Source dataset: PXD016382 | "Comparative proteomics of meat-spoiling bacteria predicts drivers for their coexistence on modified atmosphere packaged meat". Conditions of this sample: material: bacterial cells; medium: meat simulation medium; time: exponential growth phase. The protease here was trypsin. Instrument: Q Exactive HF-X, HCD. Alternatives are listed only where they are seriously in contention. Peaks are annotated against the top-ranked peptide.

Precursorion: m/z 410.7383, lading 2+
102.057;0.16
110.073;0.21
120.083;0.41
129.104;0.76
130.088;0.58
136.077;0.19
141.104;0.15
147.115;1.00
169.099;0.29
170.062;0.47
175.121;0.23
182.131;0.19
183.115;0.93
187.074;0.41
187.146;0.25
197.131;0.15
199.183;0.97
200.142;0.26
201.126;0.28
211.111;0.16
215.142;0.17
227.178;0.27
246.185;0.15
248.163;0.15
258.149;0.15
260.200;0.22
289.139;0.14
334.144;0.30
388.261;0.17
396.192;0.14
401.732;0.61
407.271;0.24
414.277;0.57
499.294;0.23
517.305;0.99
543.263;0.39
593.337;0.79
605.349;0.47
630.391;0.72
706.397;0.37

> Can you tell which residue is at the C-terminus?
Lysine, symbol K.

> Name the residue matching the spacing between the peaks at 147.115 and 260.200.
Gap: 113.085 | Match: leucine or isoleucine (L/I) | Residue mass: 113.084

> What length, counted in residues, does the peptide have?
Residue count: 7.

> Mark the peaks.
147.115: y1 | 260.200: y2 | 407.271: y3 | 593.337: y5 | 130.088: y1-NH3 | 211.111: b2-NH3 | 396.192: b4-H2O | 543.263: b5-H2O | 200.142: a2 | 401.732: parent-H2O^2 | 102.057: E immonium | 120.083: F immonium

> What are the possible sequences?
QVGEFIK
Assignment confidence: 0.95
Alternatives: none

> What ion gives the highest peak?
m/z 147.115, ion y1, the last residue (K), charge 1+.

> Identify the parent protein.
Alpha/beta hydrolase (RAK27_09730, A0AAW9JUJ6, Carnobacterium maltaromaticum), residues 136 to 142.

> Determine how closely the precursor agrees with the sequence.
The deviation from the calculated m/z of 410.7318 is +15.8 ppm.